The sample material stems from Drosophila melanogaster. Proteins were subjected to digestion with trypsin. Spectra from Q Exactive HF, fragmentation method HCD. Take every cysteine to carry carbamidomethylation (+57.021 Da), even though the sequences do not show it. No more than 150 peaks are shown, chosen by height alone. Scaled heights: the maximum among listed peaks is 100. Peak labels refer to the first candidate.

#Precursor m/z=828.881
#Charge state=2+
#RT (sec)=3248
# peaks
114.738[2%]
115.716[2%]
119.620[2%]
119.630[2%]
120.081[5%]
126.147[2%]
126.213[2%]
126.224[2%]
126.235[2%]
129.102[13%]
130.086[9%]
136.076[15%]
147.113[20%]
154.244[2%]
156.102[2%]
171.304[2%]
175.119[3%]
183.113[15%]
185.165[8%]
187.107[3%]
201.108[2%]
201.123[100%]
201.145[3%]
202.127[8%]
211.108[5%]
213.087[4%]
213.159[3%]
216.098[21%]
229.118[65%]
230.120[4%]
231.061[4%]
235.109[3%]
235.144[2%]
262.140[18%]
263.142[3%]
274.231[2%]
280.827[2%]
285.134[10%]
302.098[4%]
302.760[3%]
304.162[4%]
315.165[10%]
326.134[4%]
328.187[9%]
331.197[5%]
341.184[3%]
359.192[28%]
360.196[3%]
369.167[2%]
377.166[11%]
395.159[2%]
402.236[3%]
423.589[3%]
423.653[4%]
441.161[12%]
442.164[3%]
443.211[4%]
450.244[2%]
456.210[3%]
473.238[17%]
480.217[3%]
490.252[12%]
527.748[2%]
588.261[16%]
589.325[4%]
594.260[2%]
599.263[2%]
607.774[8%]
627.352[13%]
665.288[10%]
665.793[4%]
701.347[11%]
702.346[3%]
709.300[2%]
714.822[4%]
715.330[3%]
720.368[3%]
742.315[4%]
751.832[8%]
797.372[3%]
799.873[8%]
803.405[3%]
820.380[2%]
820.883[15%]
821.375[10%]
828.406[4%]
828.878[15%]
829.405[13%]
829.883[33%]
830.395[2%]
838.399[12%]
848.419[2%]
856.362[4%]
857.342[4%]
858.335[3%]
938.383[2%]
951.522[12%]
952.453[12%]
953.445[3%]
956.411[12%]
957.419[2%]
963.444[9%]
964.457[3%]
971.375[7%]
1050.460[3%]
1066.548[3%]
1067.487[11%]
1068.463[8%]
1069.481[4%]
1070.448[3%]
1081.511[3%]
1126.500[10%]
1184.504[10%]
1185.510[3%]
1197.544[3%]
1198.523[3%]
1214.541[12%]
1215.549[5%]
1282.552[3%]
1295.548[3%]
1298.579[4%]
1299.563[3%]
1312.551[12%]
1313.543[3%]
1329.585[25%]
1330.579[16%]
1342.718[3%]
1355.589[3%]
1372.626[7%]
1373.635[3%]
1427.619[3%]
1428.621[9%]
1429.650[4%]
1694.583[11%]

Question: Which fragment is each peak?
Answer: y1+ +K 147.113 | y2+ +D 262.140 | y3+ +P 359.192 | y4+ +N 473.238 | y5+ +D 588.261 | y6+ +L 701.347 | y7+ +H 838.399 | y8+ +N 952.453 | y9+ +D 1067.487 | y10+ +F 1214.541 | y10++ 607.774 | y11+ +D 1329.585 | y11++ 665.288 | y12+ +V 1428.621 | y12++ 714.822 | b2+ +DL 229.118 | b3+ +V 328.187 | b4+ +D 443.211 | b8+ 956.411 | b9+ +L 1069.481 | b11+ +DN 1298.579 | y1-H2O+ 129.102 | y1-NH3+ 130.086 | y3-H2O+ 341.184 | y4-NH3+ 456.210 | y9-NH3+ 1050.460 | y10-NH3++ 599.263 | y11-NH3+ 1312.551 | b2-H2O+ 211.108 | a2+ 201.123 | parent++ 828.878 | LV-CO internal 185.165 | PD internal 213.087 | LV internal 213.159 | DNHL internal 480.217 | imm(F) 120.081 | a2+ 13C 202.127 | b2+ 13C 230.120 | y2+ 13C 263.142 | y3+ 13C 360.196 | y11++ 13C 665.793 | y6+ 13C 702.346 | y12++ 13C 715.330 | b8+ 13C 957.419 | y10+ 13C 1215.549 | y11+ 13C 1330.579

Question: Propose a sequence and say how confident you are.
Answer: DLVDFDNHLDNPDK, very high
Probable co-eluting peptide: EVDDAYDQMVIDDK [z=2] - y3+ 377.166 | y4+ 490.252 | y7+ 848.419 | y8+ 963.444 | y10+ 1197.544